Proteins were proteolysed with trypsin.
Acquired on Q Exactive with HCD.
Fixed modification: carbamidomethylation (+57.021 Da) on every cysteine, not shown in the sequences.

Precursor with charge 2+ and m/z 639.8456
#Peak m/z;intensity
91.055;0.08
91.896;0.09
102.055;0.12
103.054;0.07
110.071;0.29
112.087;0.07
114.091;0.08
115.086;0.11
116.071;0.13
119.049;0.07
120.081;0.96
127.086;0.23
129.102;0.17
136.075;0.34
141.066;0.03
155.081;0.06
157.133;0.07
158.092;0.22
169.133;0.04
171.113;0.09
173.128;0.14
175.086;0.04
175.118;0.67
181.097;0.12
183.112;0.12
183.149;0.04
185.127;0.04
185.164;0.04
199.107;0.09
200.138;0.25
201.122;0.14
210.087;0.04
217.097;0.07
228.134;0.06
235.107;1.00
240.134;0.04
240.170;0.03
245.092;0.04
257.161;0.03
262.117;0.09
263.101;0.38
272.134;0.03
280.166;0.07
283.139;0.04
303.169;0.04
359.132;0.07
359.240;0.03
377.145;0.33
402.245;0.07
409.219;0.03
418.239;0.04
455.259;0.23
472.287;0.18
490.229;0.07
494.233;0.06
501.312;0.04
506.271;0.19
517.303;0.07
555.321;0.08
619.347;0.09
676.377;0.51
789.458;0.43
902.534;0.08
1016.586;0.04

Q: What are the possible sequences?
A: DFNILGFPTVR
Estimated probability: 99%

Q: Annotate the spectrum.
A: y1 (175.118), y4 (472.287), y5 (619.347), y6 (676.377), y7 (789.458), y8 (902.534), y9 (1016.586), b2 (263.101), b3 (377.145), b4 (490.229), y1-NH3 (158.092), y2-NH3 (257.161), y4-NH3 (455.259), b2-H2O (245.092), b3-H2O (359.132), a2 (235.107), LG internal (171.113), TV-CO internal (173.128), PT-H2O internal (181.097), TV-H2O internal (183.112), PT internal (199.107), NI-CO internal (200.138), TV internal (201.122), NI internal (228.134), FN internal (262.117), imm(R-NH3) (112.087), imm(F) (120.081)

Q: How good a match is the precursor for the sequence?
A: Computed m/z 639.8457, giving -0.1 ppm error.